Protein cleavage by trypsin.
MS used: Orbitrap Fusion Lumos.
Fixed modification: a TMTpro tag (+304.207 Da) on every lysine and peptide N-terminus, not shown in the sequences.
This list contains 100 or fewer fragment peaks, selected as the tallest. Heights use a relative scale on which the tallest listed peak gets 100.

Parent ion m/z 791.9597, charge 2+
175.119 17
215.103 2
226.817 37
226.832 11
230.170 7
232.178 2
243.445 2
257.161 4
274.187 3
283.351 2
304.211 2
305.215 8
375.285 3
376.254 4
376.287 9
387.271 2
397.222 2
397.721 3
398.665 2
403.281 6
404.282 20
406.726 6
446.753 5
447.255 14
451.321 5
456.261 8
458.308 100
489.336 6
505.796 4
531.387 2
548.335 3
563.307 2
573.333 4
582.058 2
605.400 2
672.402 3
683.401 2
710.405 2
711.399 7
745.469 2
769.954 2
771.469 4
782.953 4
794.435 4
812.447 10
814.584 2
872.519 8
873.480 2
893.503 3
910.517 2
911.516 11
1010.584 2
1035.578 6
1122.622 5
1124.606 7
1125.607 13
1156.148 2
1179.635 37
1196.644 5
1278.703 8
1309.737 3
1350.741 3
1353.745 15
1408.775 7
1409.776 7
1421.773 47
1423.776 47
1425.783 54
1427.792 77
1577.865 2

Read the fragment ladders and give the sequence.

In neutral form, the 2+ precursor at m/z 791.9597 has a mass of 1581.905 Da.

Reading from the C-terminal end, the y series starts at water plus a proton (19.018):
y1 175.119: +156.101 = R
y2 274.187: +99.068 = V
y3 387.271: +113.084 = L/I
y4 458.308: +71.037 = A
y5 573.333: +115.025 = D
y6 672.402: +99.069 = V
y7 771.469: +99.067 = V
y8 872.519: +101.050 = T
y9 1035.578: +163.059 = Y
y10 1122.622: +87.044 = S
y11 1179.635: +57.013 = G
Gap between the last y ion and the whole peptide (MH+): 403.28 = V with the terminal +304.21

b ions: N-terminus first, starting mass one proton (1.007):
b1 404.282: +403.275 = V with the terminal +304.21
b3 548.335: +144.053 = a gap that may be G + S (this step gives no order)
b4 711.399: +163.064 = Y
b5 812.447: +101.048 = T
b6 911.516: +99.069 = V
b7 1010.584: +99.068 = V
b8 1125.607: +115.023 = D
b9 1196.644: +71.037 = A
b10 1309.737: +113.093 = L/I
Spacing between the final b ion and MH+ minus water: 255.16 = a gap that may be R + V (this step gives no order)

The matched peptide is VGSYTVVDALVR, calculated mass 1581.905 Da. These steps cannot tell L from I.

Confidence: 99%
Marked peaks: y1 (175.119), VD internal (215.103), y2-NH3 (257.161), y2 (274.187), whole tag (305.215), a1 (376.287), y3 (387.271), b1 (404.282), y4 (458.308), b3 (548.335), y5 (573.333), y6 (672.402), a4 (683.401), b4 (711.399), y7 (771.469), precursor-H2O++ (782.953), b5-H2O (794.435), b5 (812.447), y8 (872.519), b6-H2O (893.503), b6 (911.516), b7 (1010.584), y9 (1035.578), y10 (1122.622), b8 (1125.607), y11 (1179.635), b9 (1196.644), b10 (1309.737)